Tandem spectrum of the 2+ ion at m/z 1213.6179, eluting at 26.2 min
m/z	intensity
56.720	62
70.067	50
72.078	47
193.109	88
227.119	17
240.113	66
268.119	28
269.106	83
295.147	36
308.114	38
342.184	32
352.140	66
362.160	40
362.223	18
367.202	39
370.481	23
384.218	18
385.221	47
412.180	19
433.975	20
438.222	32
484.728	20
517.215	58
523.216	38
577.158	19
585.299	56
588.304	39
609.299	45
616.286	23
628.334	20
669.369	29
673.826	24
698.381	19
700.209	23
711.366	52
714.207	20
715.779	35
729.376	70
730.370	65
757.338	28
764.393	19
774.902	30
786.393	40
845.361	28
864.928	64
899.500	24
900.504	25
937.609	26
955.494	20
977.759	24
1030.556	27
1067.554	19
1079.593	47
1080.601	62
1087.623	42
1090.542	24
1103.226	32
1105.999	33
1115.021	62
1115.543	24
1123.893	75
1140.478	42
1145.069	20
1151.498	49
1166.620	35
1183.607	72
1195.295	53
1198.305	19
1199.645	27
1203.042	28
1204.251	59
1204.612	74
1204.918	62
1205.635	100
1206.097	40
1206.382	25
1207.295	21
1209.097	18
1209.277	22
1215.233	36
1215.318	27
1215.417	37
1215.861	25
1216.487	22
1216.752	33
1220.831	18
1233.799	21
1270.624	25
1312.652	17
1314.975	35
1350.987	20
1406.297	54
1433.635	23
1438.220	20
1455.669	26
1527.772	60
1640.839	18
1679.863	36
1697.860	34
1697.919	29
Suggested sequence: HMTFVIGINTNMIQAGLEAHTK
P(correct): 0.99
Elemental formula: C106H172N30O31S2 | Mass error: -1.4 ppm | Share of listed intensity explained: 26% | Observed mass: 2425.221 Da
Ion assignments: y3 at 385.221 | y5 at 585.299 | y6 at 698.381 | y12 at 1312.652 | y14 at 1527.772 | y14++ at 764.393 | y15 at 1640.839 | y16 at 1697.860 | y18++ at 955.494 | y21++ at 1145.069 | b2 at 269.106 | b4 at 517.215 | b5 at 616.286 | b6 at 729.376 | b7 at 786.393 | b16++ at 864.928 | y3-H2O at 367.202 | y16-H2O at 1679.863 | b3-H2O at 352.140 | b6-H2O at 711.366 | parent-H2O++ at 1204.612 | imm V at 72.078

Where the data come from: Protease: trypsin. MS2 fragmentation method: CID.